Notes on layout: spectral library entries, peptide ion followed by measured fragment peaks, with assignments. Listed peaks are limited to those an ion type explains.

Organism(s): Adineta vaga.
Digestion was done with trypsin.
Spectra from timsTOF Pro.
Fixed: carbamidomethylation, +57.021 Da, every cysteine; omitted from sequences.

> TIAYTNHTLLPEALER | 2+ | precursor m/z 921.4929
714.380	5	y6
778.909	1	y13²⁺
801.387	2	b7
827.463	3	y7
902.439	2	b8
940.547	2	y8
1015.521	2	b9
1041.595	3	y9
1128.601	2	b10
1393.744	2	y12
1556.812	3	y13
1627.839	4	y14
1841.979	100	p
Match confidence: 99%

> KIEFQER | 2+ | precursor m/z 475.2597
242.187	3	b2
276.138	2	internal FQ
415.190	5	y3-NH3
432.228	9	y3
466.257	5	p-H2O²⁺
466.746	9	p-NH3²⁺
562.263	7	y4-NH3
579.287	30	y4
690.318	32	y5-H2O
708.335	100	y5
821.414	90	y6
Match confidence: 90%

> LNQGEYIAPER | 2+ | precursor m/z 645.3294
211.109	7	b2-NH3
315.130	4	internal QGE
356.192	10	b3
384.189	6	y3-NH3
401.217	47	y3
429.177	6	internal NQGE
472.253	100	y4
522.763	21	y9-H2O²⁺
531.766	10	y9²⁺
542.257	7	b5
580.269	6	y10-NH3²⁺
585.337	56	y5
677.326	10	a6
688.299	11	b6-NH3
705.318	9	b6
748.401	83	y6
801.377	9	b7-NH3
818.410	7	b7
877.445	37	y7
889.451	4	b8
934.464	82	y8
1045.493	14	y9-NH3
1062.524	23	y9
1176.559	8	y10
1289.659	35	p
Match confidence: 99%